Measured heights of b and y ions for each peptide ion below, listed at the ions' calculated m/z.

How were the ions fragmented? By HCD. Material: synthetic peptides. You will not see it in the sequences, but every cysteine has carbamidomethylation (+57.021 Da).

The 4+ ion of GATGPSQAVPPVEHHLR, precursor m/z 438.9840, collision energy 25
129.066 (20) b2
328.851 (90) y8^3+
444.246 (160) y7^2+
489.600 (50) y13^3+
492.772 (1000) y8^2+
508.607 (10) y14^3+
542.307 (30) y9^2+
562.321 (20) y4
577.825 (20) y10^2+
599.278 (20) b7
670.315 (50) b8
691.363 (20) y5
790.432 (10) y6
887.485 (40) y7
984.537 (20) y8

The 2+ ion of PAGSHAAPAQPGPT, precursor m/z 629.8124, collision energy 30
217.118 (610) y2
274.140 (150) y3
371.193 (1000) y4
444.720 (70) b10^2+
450.210 (40) b5
493.246 (30) b11^2+
499.251 (20) y5
521.247 (100) b6
521.757 (20) b12^2+
592.284 (330) b7
667.341 (40) y7
689.337 (20) b8
760.374 (60) b9
888.432 (550) b10
1042.506 (80) b12

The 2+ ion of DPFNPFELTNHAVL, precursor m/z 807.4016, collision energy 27
132.102 (40) y1
213.087 (240) b2
231.170 (40) y2
360.155 (360) b3
439.266 (60) y4
474.198 (740) b4
553.309 (70) y5
570.806 (100) y10^2+
627.828 (50) y11^2+
654.357 (140) y6
656.801 (170) b11^2+
692.320 (330) b12^2+
741.854 (280) b13^2+
749.888 (60) y13^2+
767.441 (140) y7
847.362 (60) b7
896.484 (90) y8
960.446 (60) b8
1043.552 (80) y9
1140.605 (1000) y10
1254.648 (240) y11
1383.633 (30) b12
1401.716 (90) y12

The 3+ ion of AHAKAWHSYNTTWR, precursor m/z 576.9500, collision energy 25
175.119 (119) y1
209.103 (552) b2
280.140 (104) b3
401.709 (224) b7^2+
445.225 (119) b8^2+
526.757 (45) b9^2+
532.749 (90) y8^2+
583.778 (75) b10^2+
625.789 (60) y9^2+
661.307 (90) y10^2+
677.337 (224) y5
725.355 (224) y11^2+
760.873 (1000) y12^2+
840.400 (194) y6
927.432 (269) y7
1064.491 (75) y8